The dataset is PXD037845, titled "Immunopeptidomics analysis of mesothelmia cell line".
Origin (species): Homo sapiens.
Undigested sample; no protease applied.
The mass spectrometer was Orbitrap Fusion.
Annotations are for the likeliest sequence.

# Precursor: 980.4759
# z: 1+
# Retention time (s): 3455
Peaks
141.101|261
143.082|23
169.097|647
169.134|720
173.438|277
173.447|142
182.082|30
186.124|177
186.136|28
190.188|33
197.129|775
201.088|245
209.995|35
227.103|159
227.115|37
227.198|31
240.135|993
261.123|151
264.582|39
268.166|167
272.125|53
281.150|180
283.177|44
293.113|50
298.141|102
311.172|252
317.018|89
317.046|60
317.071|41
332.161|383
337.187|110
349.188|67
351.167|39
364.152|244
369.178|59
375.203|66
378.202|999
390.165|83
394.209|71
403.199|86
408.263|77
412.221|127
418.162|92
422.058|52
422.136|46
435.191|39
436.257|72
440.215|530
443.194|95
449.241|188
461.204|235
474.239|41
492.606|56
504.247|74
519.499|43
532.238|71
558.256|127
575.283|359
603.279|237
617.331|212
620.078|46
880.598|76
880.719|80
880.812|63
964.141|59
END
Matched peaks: 182.082 (y1 +Y) | 281.150 (y2 +V) | 378.202 (y3 +P) | 449.241 (y4 +A) | 617.331 (y6 +PA) | 201.088 (b2 +AE) | 364.152 (b3 +Y) | 461.204 (b4 +P) | 532.238 (b5 +A) | 603.279 (b6 +A) | 443.194 (b4-18) | 504.247 (a5) | 575.283 (a6) | 240.135 (int. PAA) | 268.166 (int. APV) | 332.161 (int. YPA) | 337.187 (int. PAAP) | 390.165 (int. EYP) | 403.199 (int. YPAA) | 436.257 (int. PAAPV)
Peptide matches:
  AEYPAAPVY (very strong)
Mods: none; Molecular formula: C47H65N9O14; Theoretical neutral mass: 979.4651 Da; Error: +3.6 ppm; Bond coverage: 7 of 8; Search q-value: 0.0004; Source protein: Probable RNA-binding protein 18 (RBM18, Q96H35); Position in protein: 159-167; Neutral mass: 979.469 Da; Order not fixed by the main ion series: A1-E2